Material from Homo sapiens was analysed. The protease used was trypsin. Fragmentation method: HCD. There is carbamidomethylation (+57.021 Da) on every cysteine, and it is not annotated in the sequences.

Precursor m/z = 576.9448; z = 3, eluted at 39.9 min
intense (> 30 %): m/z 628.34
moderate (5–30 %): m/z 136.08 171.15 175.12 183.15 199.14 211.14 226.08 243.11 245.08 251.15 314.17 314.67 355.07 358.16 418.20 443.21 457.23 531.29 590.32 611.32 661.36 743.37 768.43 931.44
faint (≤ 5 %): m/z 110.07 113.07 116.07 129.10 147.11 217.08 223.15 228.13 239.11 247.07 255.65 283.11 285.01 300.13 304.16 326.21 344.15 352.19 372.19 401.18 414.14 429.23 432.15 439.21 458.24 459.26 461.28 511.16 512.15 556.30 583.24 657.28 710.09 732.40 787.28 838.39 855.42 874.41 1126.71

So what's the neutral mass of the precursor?
1727.813 Da, i.e. (m/z − 1.00728) × 3.

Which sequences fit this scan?
VVDEINQGMDPINER [99%]

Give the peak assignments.
a2 (171.15), y1 (175.12), int. PI-CO (183.15), b2 (199.14), int. PI (211.14), int. DE-CO (217.08), int. IN (228.13), int. NQ (243.11), int. DE (245.08), int. MD (247.07), int. NQG (300.13), y2 (304.16), b3 (314.17), y5^2 (314.67), int. VDE (344.15), int. DEI (358.16), y6^2 (372.19), y3-NH3 (401.18), y3 (418.20), int. QGMD (432.15), b4 (443.21), int. VDEI (457.23), y4 (531.29), b5 (556.30), y5-NH3 (611.32), y5 (628.34), y6 (743.37), b8-NH3 (838.39), b8 (855.42), y7 (874.41), y8 (931.44)

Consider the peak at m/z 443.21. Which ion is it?
m/z 443.21 is labelled b4, which refers to the first 4 residues (VVDE), charge 1+.

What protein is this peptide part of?
Structural maintenance of chromosomes protein 5 (SMC5, Q8IY18), residues 1017 to 1031.

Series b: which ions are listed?
b2, b3, b4, b5 and b8.

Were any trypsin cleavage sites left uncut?
None present.